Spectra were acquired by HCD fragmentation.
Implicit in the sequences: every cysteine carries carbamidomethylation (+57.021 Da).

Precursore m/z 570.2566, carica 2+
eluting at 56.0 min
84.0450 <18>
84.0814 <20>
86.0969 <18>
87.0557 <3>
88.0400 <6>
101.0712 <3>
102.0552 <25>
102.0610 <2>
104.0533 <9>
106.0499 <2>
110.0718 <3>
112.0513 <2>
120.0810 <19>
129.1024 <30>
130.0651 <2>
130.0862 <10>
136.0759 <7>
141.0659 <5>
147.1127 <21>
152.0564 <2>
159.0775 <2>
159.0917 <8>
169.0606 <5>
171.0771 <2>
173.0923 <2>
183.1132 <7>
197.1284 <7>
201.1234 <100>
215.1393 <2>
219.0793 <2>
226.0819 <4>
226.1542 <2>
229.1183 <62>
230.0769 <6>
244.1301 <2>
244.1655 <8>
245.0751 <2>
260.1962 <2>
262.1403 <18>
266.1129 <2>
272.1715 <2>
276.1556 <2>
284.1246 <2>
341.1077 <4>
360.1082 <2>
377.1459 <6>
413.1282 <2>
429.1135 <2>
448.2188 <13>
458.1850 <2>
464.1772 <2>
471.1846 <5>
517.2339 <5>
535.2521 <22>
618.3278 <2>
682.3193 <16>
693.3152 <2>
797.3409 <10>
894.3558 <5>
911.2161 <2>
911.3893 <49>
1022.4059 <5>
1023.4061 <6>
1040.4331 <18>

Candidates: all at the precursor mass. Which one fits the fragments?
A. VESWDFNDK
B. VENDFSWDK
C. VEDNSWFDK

B

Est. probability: 99%
Ions assigned: y1 147.1127, y2 262.1403, y3 448.2188, y4 535.2521, y5 682.3193, y6 797.3409, y7 911.3893, y8 1040.4331, b2 229.1183, b4 458.1850, y1-H2O 129.1024, y1-NH3 130.0862, y2-H2O 244.1301, y7-NH3 894.3558, y8-NH3 1023.4061, a2 201.1234, int ND 230.0769, int NDF 377.1459, int NDFS 464.1772, immonium E-H2O 84.0450, immonium K-NH3 84.0814, immonium N 87.0557, immonium D 88.0400, immonium E 102.0552, immonium F 120.0810, immonium W 159.0917